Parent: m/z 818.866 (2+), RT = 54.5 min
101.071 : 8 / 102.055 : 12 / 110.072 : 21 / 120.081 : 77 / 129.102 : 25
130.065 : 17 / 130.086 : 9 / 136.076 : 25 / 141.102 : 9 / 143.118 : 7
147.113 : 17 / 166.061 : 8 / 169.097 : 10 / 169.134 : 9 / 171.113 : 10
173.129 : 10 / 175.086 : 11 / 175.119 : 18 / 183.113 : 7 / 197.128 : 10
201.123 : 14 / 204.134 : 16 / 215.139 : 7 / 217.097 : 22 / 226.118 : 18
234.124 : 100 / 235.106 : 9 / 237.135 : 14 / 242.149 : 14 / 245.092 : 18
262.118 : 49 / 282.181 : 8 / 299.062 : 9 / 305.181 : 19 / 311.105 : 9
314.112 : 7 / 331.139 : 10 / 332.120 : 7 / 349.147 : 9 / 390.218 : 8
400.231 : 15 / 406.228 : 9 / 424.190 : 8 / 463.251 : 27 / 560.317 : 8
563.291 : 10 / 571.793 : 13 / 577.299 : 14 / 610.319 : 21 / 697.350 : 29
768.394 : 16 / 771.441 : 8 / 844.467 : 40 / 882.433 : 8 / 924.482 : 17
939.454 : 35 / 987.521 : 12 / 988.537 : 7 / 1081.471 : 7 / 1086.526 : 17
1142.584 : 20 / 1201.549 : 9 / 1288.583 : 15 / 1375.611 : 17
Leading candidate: NFSSDFGNASFGTTGK (99%)
Mods: none
Theoretical neutral mass: 1635.7165 Da
Backbone bonds with an ion: 14 of 15
Protein: Epidermal growth factor receptor pathway substrate clone 15, isoform A (Eps-15, Q9W111)
Protein positions: 1192-1207
Taxon: Drosophila melanogaster
Measured neutral mass: 1635.717 Da
Termini: one end was not made by the enzyme
Order taken from the database: N1-F2
Peaks accounted for: {"120.081": "immonium F", "129.102": "y_1-H2O", "130.086": "y_1-NH3", "147.113": "y_1", "204.134": "y_2", "217.097": "int FS-H2O", "234.124": "a_2", "235.106": "int FS", "245.092": "b_2-NH3", "262.118": "b_2", "305.181": "y_3", "331.139": "b_3-H2O", "332.120": "b_3-NH3", "349.147": "b_3", "406.228": "y_4", "463.251": "y_5", "610.319": "y_6", "697.350": "y_7", "768.394": "y_8", "882.433": "y_9", "939.454": "y_10", "1086.526": "y_11", "1201.549": "y_12", "1288.583": "y_13", "1375.611": "y_14"}

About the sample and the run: Biological source: Drosophila melanogaster. Proteins were proteolysed with trypsin. Acquisition: HCD on Q Exactive.